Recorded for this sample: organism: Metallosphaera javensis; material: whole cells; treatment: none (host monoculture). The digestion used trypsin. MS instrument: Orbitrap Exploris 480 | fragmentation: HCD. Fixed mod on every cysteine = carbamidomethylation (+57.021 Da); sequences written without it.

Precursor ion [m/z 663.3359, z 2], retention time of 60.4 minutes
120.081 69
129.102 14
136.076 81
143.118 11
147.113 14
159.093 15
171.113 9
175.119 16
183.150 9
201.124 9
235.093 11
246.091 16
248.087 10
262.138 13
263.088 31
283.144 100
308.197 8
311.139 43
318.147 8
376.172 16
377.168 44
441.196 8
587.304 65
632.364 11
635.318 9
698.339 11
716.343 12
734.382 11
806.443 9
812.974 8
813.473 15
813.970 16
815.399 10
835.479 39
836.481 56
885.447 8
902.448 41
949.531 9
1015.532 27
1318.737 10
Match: FYISVEPLN(+0.98)DK (0.50); or FYLSVEPLN(+0.98)DK (0.50)
Observed mass: 1324.657 Da
Fragment annotation (first sequence):
120.081 69 imm F
129.102 14 y1-18
136.076 81 imm Y
143.118 11 ?
147.113 14 y1
159.093 15 ?
171.113 9 ?
175.119 16 ?
183.150 9 ?
201.124 9 internal IS
235.093 11 ?
246.091 16 ?
248.087 10 ?
262.138 13 y2
263.088 31 ?
283.144 100 a2
308.197 8 ?
311.139 43 b2
318.147 8 ?
376.172 16 ?
377.168 44 y3
441.196 8 internal PLN(+0.98)D
587.304 65 y5
632.364 11 ?
635.318 9 ?
698.339 11 y6-18
716.343 12 y6
734.382 11 ?
806.443 9 ?
812.974 8 ?
813.473 15 ?
813.970 16 ?
815.399 10 ?
835.479 39 ?
836.481 56 ?
885.447 8 ?
902.448 41 y8
949.531 9 ?
1015.532 27 y9
1318.737 10 ?